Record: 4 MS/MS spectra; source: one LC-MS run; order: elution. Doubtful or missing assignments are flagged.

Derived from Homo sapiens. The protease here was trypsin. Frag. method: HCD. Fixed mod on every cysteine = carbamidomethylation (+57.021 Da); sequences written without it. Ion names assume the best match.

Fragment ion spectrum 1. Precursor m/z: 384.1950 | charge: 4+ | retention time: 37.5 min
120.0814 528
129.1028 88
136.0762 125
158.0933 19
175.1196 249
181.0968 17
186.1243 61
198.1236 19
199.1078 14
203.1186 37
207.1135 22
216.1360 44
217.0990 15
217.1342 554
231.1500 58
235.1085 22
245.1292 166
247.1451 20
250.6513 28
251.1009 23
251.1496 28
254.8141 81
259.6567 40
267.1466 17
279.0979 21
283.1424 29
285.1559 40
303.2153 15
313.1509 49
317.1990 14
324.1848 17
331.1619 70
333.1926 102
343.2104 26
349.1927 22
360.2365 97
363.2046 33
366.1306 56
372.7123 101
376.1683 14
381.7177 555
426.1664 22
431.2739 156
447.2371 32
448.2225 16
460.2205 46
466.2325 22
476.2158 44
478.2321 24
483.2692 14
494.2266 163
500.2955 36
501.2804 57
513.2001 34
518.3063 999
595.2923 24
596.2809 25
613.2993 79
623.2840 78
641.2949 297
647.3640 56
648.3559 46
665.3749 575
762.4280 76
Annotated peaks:
175.1196,y1 +R
303.2153,y2 +K
360.2365,y3 +G
431.2739,y4 +A
518.3063,y5 +S
259.6567,y5(2+)
665.3749,y6 +F
333.1926,y6(2+)
762.4280,y7 +P
381.7177,y7(2+)
254.8141,y7(3+)
447.2371,y8(2+) +M
216.1360,b2 +KS
331.1619,b3 +D
494.2266,b4 +Y
641.2949,b5 +F
158.0933,y1-NH3
343.2104,y3-NH3
500.2955,y5-H2O
501.2804,y5-NH3
250.6513,y5-H2O(2+)
647.3640,y6-H2O
324.1848,y6-H2O(2+)
372.7123,y7-H2O(2+)
198.1236,b2-H2O
199.1078,b2-NH3
313.1509,b3-H2O
476.2158,b4-H2O
623.2840,b5-H2O
466.2325,a4
613.2993,a5
186.1243,int(GK)
207.1135,int(FS-CO)
217.0990,int(FS-H2O)
217.1342,int(PF-CO)
235.1085,int(FS)
245.1292,int(PF)
279.0979,int(DY)
366.1306,int(SDY)
376.1683,int(FMP)
426.1664,int(DYF)
460.2205,int(PFSAG)
513.2001,int(SDYF)
120.0814,immonium F
136.0762,immonium Y
Best candidate: KSDYFMPFSAGKR
Est. probability: 80%
Other possibilities: KSN(deam)YFMPFSAGKR (10%)

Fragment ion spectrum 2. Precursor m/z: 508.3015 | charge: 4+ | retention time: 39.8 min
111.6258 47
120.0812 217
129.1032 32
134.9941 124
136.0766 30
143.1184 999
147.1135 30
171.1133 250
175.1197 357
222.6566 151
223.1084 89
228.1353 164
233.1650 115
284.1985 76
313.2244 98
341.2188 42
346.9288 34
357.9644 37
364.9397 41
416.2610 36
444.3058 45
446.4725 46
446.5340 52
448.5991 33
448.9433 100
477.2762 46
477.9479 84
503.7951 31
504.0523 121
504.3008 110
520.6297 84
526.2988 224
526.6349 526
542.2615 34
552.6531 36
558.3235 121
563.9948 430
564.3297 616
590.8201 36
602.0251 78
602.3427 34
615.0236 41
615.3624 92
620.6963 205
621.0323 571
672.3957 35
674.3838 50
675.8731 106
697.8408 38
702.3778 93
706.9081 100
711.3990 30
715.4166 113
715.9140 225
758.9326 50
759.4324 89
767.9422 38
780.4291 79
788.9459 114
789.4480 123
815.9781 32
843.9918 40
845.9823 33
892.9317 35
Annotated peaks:
175.1197,y1 +R
444.3058,y3 +IR
222.6566,y3(2+)
715.4166,y11(2+)
477.2762,y11(3+)
788.9459,y12(2+) +F
526.2988,y12(3+)
563.9948,y13(3+) +L
620.6963,y15(3+) +GI
171.1133,b2 +GL
228.1353,b3 +G
341.2188,b4 +I
780.4291,y12-NH3(2+)
143.1184,a2
313.2244,a4
503.7951,parent-H2O(4+)
284.1985,int(LGI)
120.0812,immonium F
564.3297,y13(3+) isotope
789.4480,y12(2+) isotope
Best candidate: GLGILFSNGKRWKEIRR
Est. probability: 90%
Other possibilities: none found
Matched intensity: 53%
Residues the ladder does not order: G1-L2, S7-E14, I15-R16

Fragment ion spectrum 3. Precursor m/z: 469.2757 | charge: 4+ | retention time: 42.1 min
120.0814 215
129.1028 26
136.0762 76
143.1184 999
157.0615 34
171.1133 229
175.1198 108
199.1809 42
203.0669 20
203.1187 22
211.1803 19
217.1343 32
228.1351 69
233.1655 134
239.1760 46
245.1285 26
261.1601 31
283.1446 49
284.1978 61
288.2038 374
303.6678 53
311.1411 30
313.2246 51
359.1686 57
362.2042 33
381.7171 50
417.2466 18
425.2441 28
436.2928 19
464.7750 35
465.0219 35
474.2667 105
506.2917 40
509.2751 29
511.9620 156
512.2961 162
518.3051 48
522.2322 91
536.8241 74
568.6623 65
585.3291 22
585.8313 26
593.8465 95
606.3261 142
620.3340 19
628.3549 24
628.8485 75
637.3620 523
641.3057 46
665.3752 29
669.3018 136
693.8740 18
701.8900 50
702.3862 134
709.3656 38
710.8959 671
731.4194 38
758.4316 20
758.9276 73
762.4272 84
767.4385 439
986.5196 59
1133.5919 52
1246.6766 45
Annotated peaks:
175.1198,y1 +R
288.2038,y2 +I
417.2466,y3 +E
731.4194,y5 +WK
536.8241,y8(2+) +GKR
593.8465,y9(2+) +N
637.3620,y10(2+) +S
425.2441,y10(3+)
710.8959,y11(2+) +F
474.2667,y11(3+)
767.4385,y12(2+) +L
511.9620,y12(3+)
568.6623,y14(3+) +GI
171.1133,b2 +GL
228.1351,b3 +G
665.3752,b12(2+)
585.3291,y9-NH3(2+)
628.3549,y10-H2O(2+)
628.8485,y10-NH3(2+)
701.8900,y11-H2O(2+)
702.3862,y11-NH3(2+)
758.4316,y12-H2O(2+)
758.9276,y12-NH3(2+)
436.2928,b5-H2O
143.1184,a2
464.7750,parent-H2O(4+)
465.0219,parent-NH3(4+)
233.1655,int(LF-CO)
261.1601,int(LF)
284.1978,int(LGI)
120.0814,immonium F
512.2961,y12(3+) isotope
585.8313,y9-NH3(2+) isotope
Best candidate: GLGILFSNGKRWKEIR
Est. probability: 99%
Other possibilities: none found
Matched intensity: 77%
Residues the ladder does not order: G1-L2, G9-R11

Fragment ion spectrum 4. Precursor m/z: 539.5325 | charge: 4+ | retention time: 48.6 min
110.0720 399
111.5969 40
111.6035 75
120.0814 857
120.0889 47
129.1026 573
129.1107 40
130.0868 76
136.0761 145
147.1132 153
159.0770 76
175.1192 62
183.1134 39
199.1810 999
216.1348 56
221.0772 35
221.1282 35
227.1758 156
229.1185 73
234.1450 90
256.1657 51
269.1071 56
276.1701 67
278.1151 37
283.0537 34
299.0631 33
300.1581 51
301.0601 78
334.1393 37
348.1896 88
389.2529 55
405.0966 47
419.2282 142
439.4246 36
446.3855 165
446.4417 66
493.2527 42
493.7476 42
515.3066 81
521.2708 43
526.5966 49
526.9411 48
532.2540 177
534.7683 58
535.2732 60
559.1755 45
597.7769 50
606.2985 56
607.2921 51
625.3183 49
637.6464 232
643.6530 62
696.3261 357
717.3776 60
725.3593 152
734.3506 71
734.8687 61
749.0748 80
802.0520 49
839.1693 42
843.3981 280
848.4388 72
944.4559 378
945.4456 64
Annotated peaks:
147.1132,y1 +K
234.1450,y2 +S
348.1896,y3 +N
419.2282,y4 +A
696.3261,y7 +GGY
843.3981,y8 +F
944.4559,y9 +T
734.3506,y14(2+)
643.6530,y18(3+)
227.1758,b2 +LI
129.1026,y1-H2O
130.0868,y1-NH3
216.1348,y2-H2O
532.2540,y10-H2O(2+)
597.7769,y11-H2O(2+)
725.3593,y14-H2O(2+)
199.1810,a2
535.2732,parent-NH3(4+)
229.1185,int(ID)
256.1657,int(GVV)
269.1071,int(MH)
276.1701,int(FK)
278.1151,int(GGY)
300.1581,int(IDA)
334.1393,int(DAF)
110.0720,immonium H
120.0814,immonium F
136.0761,immonium Y
Best candidate: LIDAFKGVVMHTFGGYANSK
Est. probability: 90%
Other possibilities: none found
Matched intensity: 72%
Residues the ladder does not order: D3-K6, G7-H11, G14-Y16